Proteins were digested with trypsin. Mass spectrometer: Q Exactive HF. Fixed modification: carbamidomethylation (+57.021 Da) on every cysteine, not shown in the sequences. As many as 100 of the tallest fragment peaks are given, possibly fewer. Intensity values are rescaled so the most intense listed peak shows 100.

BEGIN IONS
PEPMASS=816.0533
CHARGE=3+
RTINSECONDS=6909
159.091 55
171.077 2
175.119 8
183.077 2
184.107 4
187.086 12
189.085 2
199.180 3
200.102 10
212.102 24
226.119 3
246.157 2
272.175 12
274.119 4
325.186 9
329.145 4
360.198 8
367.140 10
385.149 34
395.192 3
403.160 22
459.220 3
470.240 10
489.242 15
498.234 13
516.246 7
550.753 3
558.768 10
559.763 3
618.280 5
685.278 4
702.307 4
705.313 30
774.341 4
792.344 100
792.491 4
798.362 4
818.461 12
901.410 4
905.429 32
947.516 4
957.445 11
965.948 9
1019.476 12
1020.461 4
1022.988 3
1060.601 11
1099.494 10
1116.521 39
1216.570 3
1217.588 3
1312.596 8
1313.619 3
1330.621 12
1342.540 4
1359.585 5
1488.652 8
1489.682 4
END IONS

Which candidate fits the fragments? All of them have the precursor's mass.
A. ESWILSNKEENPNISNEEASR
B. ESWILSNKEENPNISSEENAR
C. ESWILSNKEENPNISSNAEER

Candidate B, ESWILSNKEENPNISSEENAR. b and y ions that find a matching peak: 13 for A, 17 for B and 14 for C.

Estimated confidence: very strong
Fragment assignments:
ion	m/z
imm. W	159.091
y1	175.119
internal NP-CO	184.107
a2	189.085
internal NP	212.102
y2	246.157
internal SW	274.119
internal PNI	325.186
y3	360.198
b3-H2O	385.149
b3	403.160
internal SNKE	459.220
y4	489.242
b4-H2O	498.234
b4	516.246
y10++	558.768
y5	618.280
y6	705.313
y7-H2O	774.341
y7	792.344
y8	905.429
y17-NH3++	957.445
y17++	965.948
y9	1019.476
y10-NH3	1099.494
y10	1116.521
b10	1216.570
b11-H2O	1312.596
b11-NH3	1313.619
b11	1330.621
y13	1488.652